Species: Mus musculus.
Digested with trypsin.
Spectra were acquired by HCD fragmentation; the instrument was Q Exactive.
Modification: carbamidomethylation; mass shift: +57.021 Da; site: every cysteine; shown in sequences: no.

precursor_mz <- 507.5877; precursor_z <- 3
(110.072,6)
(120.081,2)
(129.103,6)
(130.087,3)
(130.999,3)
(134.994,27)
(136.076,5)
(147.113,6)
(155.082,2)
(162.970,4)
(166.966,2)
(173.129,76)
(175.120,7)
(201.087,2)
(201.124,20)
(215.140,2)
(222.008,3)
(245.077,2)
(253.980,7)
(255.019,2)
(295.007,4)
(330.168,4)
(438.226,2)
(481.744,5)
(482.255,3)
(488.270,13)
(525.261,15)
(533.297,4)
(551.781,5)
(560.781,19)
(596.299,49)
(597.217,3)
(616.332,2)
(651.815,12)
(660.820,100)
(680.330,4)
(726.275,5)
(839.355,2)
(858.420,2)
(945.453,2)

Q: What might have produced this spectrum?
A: SLEAASSSSRSPWR (confidence 0.99)

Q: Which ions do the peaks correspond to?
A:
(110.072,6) n/a
(120.081,2) n/a
(129.103,6) n/a
(130.087,3) n/a
(130.999,3) n/a
(134.994,27) n/a
(136.076,5) n/a
(147.113,6) n/a
(155.082,2) n/a
(162.970,4) n/a
(166.966,2) n/a
(173.129,76) a2
(175.120,7) y1
(201.087,2) int EA
(201.124,20) b2
(215.140,2) n/a
(222.008,3) n/a
(245.077,2) n/a
(253.980,7) n/a
(255.019,2) n/a
(295.007,4) n/a
(330.168,4) b3
(438.226,2) y7++
(481.744,5) y8++
(482.255,3) n/a
(488.270,13) n/a
(525.261,15) y9++
(533.297,4) n/a
(551.781,5) n/a
(560.781,19) y10++
(596.299,49) y11++
(597.217,3) n/a
(616.332,2) n/a
(651.815,12) y12-H2O++
(660.820,100) y12++
(680.330,4) n/a
(726.275,5) n/a
(839.355,2) n/a
(858.420,2) y7-NH3
(945.453,2) y8-NH3

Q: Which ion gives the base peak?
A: The peak at m/z 660.820 is assigned to y12++, which represents the last 12 residues (EAASSSSRSPWR), charge 2+.

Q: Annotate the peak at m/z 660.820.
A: The signal at m/z 660.820 is annotated y12++: the last 12 residues (EAASSSSRSPWR), charge 2+.

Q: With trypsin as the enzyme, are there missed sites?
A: The peptide has 1, after R10.

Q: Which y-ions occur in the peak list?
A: y1, y7, y8, y9, y10, y11 and y12.